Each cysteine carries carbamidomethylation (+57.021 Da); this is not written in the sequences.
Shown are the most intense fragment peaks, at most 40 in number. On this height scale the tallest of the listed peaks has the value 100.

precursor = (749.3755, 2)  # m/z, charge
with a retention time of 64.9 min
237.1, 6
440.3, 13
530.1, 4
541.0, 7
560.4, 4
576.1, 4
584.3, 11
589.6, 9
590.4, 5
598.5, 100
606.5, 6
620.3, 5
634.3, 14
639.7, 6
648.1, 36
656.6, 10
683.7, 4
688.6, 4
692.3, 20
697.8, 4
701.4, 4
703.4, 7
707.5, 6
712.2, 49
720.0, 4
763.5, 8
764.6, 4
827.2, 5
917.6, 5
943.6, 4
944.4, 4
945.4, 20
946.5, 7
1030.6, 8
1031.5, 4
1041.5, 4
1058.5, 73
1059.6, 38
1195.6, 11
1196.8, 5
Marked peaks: 440.3 y4; 763.5 y7; 692.3 y12++; 945.4 b8; 1058.5 b9; 1195.6 b10; 598.5 b10++; 648.1 b11++; 712.2 b12++; 1041.5 b9-NH3; 917.6 a8; 1030.6 a9; 764.6 y7 M+1; 946.5 b8 M+1; 1059.6 b9 M+1; 1196.8 b10 M+1
Proposed peptide: DRYNGEPLIHVQG 99%
Molecular formula: C65H100N20O21 | Monoisotopic mass: 1496.7372 Da | Precursor mass error: -0.5 ppm | Bonds covered: 7 of 12 | Protein: Protein arg11, mitochondrial (arg11, P31318) | Organism: Schizosaccharomyces pombe

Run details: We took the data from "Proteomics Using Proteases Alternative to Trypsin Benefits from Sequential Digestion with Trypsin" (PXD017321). The biological material was derived from Schizosaccharomyces pombe OY26. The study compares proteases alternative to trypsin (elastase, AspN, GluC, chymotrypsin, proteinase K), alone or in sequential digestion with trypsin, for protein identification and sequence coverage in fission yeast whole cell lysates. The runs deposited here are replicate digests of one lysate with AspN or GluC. Digestion enzyme: Asp-N. The instrument in this experiment was LTQ Orbitrap Elite; ions were fragmented by CID. Fragment tolerance: 0.5 m/z.